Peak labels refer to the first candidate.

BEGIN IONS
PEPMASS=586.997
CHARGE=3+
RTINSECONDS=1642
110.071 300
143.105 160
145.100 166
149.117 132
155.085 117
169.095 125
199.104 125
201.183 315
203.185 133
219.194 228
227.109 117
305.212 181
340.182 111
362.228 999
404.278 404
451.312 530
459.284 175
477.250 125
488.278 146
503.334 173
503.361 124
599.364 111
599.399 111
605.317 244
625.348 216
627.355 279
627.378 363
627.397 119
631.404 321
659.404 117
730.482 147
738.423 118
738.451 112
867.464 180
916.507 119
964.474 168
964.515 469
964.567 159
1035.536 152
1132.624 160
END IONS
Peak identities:
488.278,y4
625.348,y5 +H
738.423,y6 +L
867.464,y7 +E
964.515,y8 +P
1035.536,y9 +A
1132.624,y10 +P
362.228,b1 +[+304.2054]-G
459.284,b2 +P
627.378,b4 +PA
627.355,b10-H2O++
110.071,imm. H
305.212,whole tag
Peptide candidates: {"[+304.2054]-GPPAPAPELHELAR": "99%"}
Chemical formula: C72[13C]7H127N22[15N]O22
Intensity explained: 44%
Neutral mass: 1757.969 Da
Residues whose order the peaks leave open: P3-A4, E11-R14

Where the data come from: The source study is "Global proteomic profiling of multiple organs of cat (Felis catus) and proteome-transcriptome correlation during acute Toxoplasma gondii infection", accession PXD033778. The sample was obtained from Felis catus. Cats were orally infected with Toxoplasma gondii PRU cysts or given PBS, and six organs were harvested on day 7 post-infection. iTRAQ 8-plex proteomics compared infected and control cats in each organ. Experimental condition: time: 7 days post-infection. Peptides were generated by digestion with trypsin. The experiment used TripleTOF 5600 as its mass spectrometer.